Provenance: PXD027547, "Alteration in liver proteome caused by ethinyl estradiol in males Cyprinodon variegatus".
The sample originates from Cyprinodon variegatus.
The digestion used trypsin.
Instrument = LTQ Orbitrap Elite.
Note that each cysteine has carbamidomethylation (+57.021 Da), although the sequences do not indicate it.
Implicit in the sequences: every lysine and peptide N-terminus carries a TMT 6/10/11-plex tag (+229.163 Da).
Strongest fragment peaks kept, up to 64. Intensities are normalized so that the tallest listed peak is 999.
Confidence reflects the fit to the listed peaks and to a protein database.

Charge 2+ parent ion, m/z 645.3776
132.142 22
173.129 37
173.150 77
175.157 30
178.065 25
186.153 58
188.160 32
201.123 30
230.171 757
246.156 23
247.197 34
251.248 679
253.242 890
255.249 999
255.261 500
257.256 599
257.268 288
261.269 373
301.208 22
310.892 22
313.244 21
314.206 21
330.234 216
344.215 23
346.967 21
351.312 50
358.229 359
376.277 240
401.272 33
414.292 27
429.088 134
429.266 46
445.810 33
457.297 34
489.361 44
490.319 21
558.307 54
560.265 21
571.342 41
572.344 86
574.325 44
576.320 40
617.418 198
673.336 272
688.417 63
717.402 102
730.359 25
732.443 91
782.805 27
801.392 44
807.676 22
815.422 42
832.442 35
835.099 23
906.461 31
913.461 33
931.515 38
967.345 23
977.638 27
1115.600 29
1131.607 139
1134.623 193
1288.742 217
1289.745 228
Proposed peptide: QAEN[Deamidated]QLK
Conf.: 99%
Could also be: nothing close
Mods: deamidation on N4 | Formula: C50[13C]8H98N12[15N]2O18 | Precursor error: +1.1 ppm | Bonds covered: 6 of 6 | Protein: Ezrin b (A0A3Q2DNY9) | Species: Cyprinodon variegatus | Neutral mass: 1288.741 Da
Marked peaks: cleaved tag 230.171, a1 330.234, b1 358.229, y1 376.277, a2 401.272, b2 429.266, y2 489.361, b3 558.307, y3 617.418, b4 673.336, y4 732.443, b5 801.392, precursor 1289.745